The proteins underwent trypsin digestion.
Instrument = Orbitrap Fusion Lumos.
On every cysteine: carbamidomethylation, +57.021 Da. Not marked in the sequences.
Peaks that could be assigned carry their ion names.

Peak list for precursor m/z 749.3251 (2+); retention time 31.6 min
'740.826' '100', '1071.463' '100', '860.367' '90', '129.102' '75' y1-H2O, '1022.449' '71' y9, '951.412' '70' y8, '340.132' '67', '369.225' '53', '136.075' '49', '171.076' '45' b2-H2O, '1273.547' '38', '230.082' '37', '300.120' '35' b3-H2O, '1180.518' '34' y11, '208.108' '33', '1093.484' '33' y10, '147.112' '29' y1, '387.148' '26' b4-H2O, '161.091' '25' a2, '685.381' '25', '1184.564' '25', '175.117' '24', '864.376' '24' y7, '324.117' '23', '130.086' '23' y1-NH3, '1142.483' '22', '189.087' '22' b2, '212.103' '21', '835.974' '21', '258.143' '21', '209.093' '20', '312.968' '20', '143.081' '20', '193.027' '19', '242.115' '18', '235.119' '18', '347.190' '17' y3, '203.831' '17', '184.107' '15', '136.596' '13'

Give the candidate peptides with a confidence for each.
* STESAASEMQEEAK | high, 99%